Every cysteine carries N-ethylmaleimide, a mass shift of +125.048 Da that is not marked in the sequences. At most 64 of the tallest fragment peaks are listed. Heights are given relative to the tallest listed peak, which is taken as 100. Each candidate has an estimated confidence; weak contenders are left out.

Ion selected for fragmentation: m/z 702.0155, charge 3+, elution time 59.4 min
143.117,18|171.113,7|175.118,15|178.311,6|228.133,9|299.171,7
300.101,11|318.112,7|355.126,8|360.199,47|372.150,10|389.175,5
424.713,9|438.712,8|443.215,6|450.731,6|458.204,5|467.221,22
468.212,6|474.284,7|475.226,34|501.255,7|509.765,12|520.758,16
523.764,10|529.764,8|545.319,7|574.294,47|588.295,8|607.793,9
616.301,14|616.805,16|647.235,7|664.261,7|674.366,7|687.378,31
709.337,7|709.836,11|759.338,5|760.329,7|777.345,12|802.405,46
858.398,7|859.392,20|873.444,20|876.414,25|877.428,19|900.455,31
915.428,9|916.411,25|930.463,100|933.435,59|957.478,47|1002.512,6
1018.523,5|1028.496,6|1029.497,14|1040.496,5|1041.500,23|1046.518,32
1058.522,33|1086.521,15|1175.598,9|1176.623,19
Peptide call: QNHM[Oxidation]HIVGIQGADLVDGQR (99%)
Elemental formula: C87H142N30O29S
Precursor mass error: -1.6 ppm
Intensity explained: 74%
Backbone bonds with an ion: 13 of 18
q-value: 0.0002
Neutral mass: 2103.025 Da
Peak labels: 175.118 -> y1 +R, 360.199 -> y3 +GQ, 475.226 -> y4 +D, 574.294 -> y5 +V, 687.378 -> y6 +L, 802.405 -> y7 +D, 873.444 -> y8 +A, 930.463 -> y9 +G, 1058.522 -> y10 +Q, 529.764 -> y10++, 664.261 -> b5, 777.345 -> b6 +I, 389.175 -> b6++, 876.414 -> b7 +V, 438.712 -> b7++, 933.435 -> b8 +G, 467.221 -> b8++, 1046.518 -> b9 +I, 523.764 -> b9++, 616.301 -> b11++ +QG, 709.337 -> b13++ +AD, 1041.500 -> y10-NH3, 520.758 -> y10-H2O++, 647.235 -> b5-NH3, 759.338 -> b6-H2O, 858.398 -> b7-H2O, 859.392 -> b7-NH3, 915.428 -> b8-H2O, 916.411 -> b8-NH3, 1029.497 -> b9-NH3, 607.793 -> b11-NH3++, 1018.523 -> a9, 143.117 -> internal GI-CO, 171.113 -> internal GI, 299.171 -> internal GIQ, 372.150 -> internal QGAD, 443.215 -> internal DLVD, 616.805 -> b11++ iso1, 709.836 -> b13++ iso1
Further peaks fit a co-eluting peptide: EGMEGPEEAIWR (2+, m/z 702.32): 318.112 -> b3, 474.284 -> y3, 545.319 -> y4, 674.366 -> y5, 900.455 -> y7, 957.478 -> y8, 1086.521 -> y9

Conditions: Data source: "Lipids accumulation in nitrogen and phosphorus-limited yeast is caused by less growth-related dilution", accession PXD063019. Species listed for the study: Yarrowia lipolytica and Rhodotorula toruloides. Protein digestion was performed with trypsin. Acquired with HCD fragmentation.